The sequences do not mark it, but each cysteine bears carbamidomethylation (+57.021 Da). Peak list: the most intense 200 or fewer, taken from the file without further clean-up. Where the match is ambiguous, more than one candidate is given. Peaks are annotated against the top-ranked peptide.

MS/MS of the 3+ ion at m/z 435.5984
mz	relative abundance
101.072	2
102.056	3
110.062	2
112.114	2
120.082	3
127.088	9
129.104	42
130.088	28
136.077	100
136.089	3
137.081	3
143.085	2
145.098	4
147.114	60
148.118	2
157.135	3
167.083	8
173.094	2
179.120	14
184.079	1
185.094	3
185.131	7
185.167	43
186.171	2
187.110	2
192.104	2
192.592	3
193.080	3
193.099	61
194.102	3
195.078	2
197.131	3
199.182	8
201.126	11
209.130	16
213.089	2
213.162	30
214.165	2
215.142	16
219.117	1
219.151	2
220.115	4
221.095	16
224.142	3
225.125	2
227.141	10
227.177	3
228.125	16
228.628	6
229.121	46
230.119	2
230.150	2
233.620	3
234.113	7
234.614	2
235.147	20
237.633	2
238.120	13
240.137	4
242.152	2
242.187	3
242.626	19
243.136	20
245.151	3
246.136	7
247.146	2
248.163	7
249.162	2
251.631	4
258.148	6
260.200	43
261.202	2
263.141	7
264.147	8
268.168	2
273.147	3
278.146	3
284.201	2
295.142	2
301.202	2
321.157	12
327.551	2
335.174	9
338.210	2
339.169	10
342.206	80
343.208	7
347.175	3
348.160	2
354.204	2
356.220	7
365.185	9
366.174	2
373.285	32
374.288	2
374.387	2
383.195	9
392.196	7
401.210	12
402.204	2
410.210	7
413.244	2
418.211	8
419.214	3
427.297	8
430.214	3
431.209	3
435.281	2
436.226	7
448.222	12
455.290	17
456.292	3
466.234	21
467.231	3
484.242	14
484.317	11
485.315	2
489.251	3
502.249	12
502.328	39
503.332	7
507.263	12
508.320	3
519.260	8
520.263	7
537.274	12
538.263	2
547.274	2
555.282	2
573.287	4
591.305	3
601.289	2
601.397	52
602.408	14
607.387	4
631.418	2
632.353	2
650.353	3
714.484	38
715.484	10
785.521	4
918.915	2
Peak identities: 147.114 -> y1, 260.200 -> y2, 373.285 -> y3, 607.387 -> y5, 229.121 -> b2, 342.206 -> b3, 455.290 -> b4, 129.104 -> y1-H2O, 130.088 -> y1-NH3, 242.187 -> y2-H2O, 201.126 -> a2, 427.297 -> a4, 120.082 -> imm. F, 148.118 -> y1 M+1, 261.202 -> y2 M+1, 343.208 -> b3 M+1, 374.288 -> y3 M+1, 456.292 -> b4 M+1
Top candidate: LDIIKN(deam)FSILK (confidence 80%); LDIIKNFSILK selected as M+1 (confidence 20%)
Either deamidation, or the instrument picked a heavier isotope.
Observed mass: 1303.773 Da

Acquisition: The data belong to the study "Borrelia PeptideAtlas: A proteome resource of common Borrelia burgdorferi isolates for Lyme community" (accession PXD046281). The sample material stems from Borreliella burgdorferi. Experimental condition: strain: B31; time: stationary phase; method: Q Exactive.